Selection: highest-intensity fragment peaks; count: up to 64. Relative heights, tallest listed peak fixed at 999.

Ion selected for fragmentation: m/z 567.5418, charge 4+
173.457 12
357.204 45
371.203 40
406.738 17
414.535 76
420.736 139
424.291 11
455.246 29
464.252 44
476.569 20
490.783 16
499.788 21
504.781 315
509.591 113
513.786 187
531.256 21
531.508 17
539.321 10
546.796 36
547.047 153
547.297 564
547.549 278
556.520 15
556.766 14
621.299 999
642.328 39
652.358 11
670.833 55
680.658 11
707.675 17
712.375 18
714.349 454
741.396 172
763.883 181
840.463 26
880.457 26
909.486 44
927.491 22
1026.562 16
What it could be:
#1 KPVVDCVVSVPSFYTDAERR (prob. 90%)
Mods: none; Calculated monoisotopic mass: 2266.1416 Da; Cleavages seen: 7 of 19; Protein: Heat shock 70 kDa protein 4 (Hspa4, Q61316); Organism: Mus musculus
Fragment annotation: 371.20 = b7^2 | 414.54 = y10^3 | 420.74 = b8^2 | 424.29 = b4 | 455.25 = b9-H2O^2 | 464.25 = b9^2 | 476.57 = y12^3 | 504.78 = b10-H2O^2 | 509.59 = y13^3 | 513.79 = b10^2 | 539.32 = b5 | 621.30 = y10^2 | 642.33 = b6 | 670.83 = y11^2 | 714.35 = y12^2 | 741.40 = b7 | 763.88 = y13^2 | 840.46 = b8 | 909.49 = b9-H2O | 927.49 = b9 | 1026.56 = b10

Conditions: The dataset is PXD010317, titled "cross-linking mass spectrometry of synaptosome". The biological material was derived from Mus musculus. Sample details: run type: fraction series; strain: C57BL/6; material: hippocampus; extract: synaptosome fraction; treatment: DSSO cross-linking; fraction: SCX fraction 18. The enzyme used for digestion was trypsin. The spectra come from LTQ Orbitrap Elite, and fragmentation was by CID.